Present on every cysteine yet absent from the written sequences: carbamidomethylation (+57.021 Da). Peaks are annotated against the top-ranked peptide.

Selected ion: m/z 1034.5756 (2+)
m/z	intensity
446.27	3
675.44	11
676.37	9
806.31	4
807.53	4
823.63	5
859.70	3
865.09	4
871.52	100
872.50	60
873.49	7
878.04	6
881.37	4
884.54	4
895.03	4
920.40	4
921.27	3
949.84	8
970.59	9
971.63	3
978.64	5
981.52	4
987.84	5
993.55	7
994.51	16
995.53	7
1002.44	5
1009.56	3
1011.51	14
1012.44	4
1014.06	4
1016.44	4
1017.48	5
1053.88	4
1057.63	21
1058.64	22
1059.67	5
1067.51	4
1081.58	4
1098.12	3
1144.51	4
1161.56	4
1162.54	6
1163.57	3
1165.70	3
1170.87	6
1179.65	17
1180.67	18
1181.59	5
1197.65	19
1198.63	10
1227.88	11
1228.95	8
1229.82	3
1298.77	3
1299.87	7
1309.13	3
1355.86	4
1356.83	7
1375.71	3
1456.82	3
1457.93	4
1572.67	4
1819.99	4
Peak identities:
  446.27 y4
  675.44 y7
  871.52 y9
  970.59 y10
  1057.63 y11
  1227.88 y13
  1298.77 y14
  1355.86 y15
  1456.82 y16
  1011.51 b11
  1197.65 b13
  881.37 b10-NH3
  993.55 b11-H2O
  994.51 b11-NH3
  1081.58 b12-NH3
  1179.65 b13-H2O
  1180.67 b13-NH3
  1375.71 b15-H2O
  1819.99 b20-NH3
  872.50 y9+i
  971.63 y10+i
  995.53 b11-NH3+i
  1012.44 b11+i
  1181.59 b13-NH3+i
  1198.63 b13+i
  1228.95 y13+i
Peptide: GLNVNNTGAGISVPVGTATLGR
Match probability: 0.99
Mods: none; Formula: C87H150N28O30; Monoisotopic mass: 2067.1073 Da; Precursor error: +14.2 ppm; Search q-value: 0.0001; Neutral mass: 2067.137 Da

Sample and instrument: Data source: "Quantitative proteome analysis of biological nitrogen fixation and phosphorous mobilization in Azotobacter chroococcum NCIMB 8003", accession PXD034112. Cells washed in phosphate buffer, sonicated, proteins precipitated with 2D Clean-Up kit, resuspended in urea buffer; label-free LC-MS/MS on Orbitrap Fusion. Sample details: organism: Azotobacter chroococcum; strain: NCIMB 8003; material: cells. Proteolysis was carried out with trypsin. MS/MS on Orbitrap Fusion, fragmentation by CID. Expect fragment mass errors of up to 0.5 m/z.